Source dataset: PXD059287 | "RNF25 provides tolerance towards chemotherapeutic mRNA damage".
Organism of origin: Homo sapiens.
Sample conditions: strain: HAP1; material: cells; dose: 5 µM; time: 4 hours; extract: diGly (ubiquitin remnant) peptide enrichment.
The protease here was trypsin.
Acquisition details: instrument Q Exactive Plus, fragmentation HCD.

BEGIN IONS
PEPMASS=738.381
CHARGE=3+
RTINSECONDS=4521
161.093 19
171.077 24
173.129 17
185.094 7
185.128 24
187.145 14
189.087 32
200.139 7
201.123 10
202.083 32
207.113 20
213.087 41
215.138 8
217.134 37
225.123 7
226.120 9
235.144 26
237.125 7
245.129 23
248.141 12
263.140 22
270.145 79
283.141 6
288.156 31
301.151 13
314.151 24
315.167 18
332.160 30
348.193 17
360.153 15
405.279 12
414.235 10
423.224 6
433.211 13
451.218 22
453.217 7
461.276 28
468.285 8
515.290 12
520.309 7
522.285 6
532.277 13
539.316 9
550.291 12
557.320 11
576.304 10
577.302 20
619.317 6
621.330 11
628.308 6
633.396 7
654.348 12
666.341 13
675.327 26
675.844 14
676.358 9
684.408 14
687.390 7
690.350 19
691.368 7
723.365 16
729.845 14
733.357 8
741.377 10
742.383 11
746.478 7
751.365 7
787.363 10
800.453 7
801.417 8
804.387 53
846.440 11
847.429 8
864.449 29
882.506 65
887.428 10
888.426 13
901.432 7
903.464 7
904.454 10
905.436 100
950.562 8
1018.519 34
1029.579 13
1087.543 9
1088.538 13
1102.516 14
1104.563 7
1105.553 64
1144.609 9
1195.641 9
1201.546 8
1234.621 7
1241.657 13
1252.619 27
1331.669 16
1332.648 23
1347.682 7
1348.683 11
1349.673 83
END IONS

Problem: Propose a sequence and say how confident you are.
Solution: STVYVSNLPFSLTNNDLYR(+10)
P(correct): 0.99

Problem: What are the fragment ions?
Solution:
| m/z | ion |
|---|---|
| 905.44 | y7 |
| 1349.67 | y11 |
| 270.15 | b3-H2O |
| 1105.55 | y9 |
| 804.39 | y6 |
| 217.13 | internal-PF-CO |
| 1018.52 | y8 |
| 202.08 | internal-SN |
| 189.09 | b2 |
| 288.16 | b3 |
| 332.16 | internal-PFS |
| 864.45 | b8 |
| 461.28 | y3 |
| 1252.62 | y10 |
| 235.14 | internal-VY-CO |
| 171.08 | b2-H2O |
| 185.13 | y1 |
| 314.15 | internal-PFS-H2O |
| 245.13 | internal-PF |
| 1332.65 | y11-NH3 |
| 451.22 | b4 |
| 263.14 | internal-VY |
| 690.35 | y5 |
| 161.09 | a2 |
| 315.17 | internal-SNL |
| 348.19 | y2 |
| 173.13 | internal-TV-CO |
| 723.37 | y12-NH3(2+) |
| 1331.67 | y11-H2O |
| 187.15 | internal-LT-CO |
| 433.21 | b4-H2O |
| 301.15 | internal-VSN |
| 1088.54 | y9-NH3 |
| 666.34 | y11-H2O(2+) |
| 532.28 | b5-H2O |
| 550.29 | b5 |
| 846.44 | b8-H2O |
| 576.30 | y4 |
| 787.36 | y6-NH3 |
| 414.24 | internal-VSNL |
| 887.43 | y7-H2O |
| 201.12 | internal-TV |
| 1087.54 | y9-H2O |
| 847.43 | b8-NH3 |
| 733.36 | b7-H2O |
| 215.14 | internal-LT |
| 751.37 | b7 |
| 453.22 | y7(2+) |
| 1234.62 | y10-H2O |
| 423.22 | a4 |
| 619.32 | b6-H2O |
| 283.14 | internal-VSN-H2O |

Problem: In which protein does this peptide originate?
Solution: Zinc finger CCHC-type and RNA-binding motif-containing protein 1 (ZCRB1, Q8TBF4), residues 10 to 28.

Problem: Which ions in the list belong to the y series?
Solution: y1, y2, y3, y4, y5, y6, y7, y8, y9, y10 and y11.

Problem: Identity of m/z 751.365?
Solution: m/z 751.365, ion b7, the first 7 residues (STVYVSN), charge 1+.